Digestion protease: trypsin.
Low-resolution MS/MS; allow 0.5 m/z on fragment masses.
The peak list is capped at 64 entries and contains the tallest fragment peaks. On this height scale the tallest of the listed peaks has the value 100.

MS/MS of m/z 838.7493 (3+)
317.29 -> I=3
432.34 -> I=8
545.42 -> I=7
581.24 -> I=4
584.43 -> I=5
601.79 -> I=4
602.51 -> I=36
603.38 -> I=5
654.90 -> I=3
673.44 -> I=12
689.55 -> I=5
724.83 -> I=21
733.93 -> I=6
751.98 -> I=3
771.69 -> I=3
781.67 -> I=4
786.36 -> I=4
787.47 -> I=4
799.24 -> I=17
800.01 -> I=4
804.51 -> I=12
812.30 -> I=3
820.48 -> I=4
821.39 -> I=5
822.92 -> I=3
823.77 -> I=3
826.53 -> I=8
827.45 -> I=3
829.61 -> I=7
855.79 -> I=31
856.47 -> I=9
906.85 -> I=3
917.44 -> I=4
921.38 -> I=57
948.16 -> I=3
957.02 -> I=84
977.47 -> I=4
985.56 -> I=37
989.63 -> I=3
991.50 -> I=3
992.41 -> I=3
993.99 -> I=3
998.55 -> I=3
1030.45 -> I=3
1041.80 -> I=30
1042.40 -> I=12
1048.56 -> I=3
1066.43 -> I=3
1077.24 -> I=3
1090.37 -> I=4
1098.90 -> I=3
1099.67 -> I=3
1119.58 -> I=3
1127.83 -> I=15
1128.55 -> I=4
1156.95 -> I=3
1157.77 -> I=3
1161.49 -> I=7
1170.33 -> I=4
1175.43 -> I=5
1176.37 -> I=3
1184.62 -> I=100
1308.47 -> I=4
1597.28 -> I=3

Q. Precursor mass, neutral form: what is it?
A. 2513.226 Da; that is (m/z − 1.00728) times 3.

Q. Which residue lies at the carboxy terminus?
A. Lysine (K)

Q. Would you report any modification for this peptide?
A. None.

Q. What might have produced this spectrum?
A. FPDATANPYLAFSAMLMAGLDGIK (confidence 99%)

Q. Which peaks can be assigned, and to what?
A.
y3 317.29
y4 432.34
y5 545.42
y6 602.51
y7 673.44
y8 804.51
y9 917.44
y10 1048.56
b9 977.47
b11 1161.49
b12++ 654.90
b14++ 733.93
b15++ 799.24
b16++ 855.79
b17++ 921.38
b19++ 985.56
b20++ 1041.80
b22++ 1127.83
y6-H2O 584.43
y8-NH3 787.47
b14-H2O++ 724.83

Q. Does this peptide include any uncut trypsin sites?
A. Zero.

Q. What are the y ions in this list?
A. y3, y4, y5, y6, y7, y8, y9 and y10.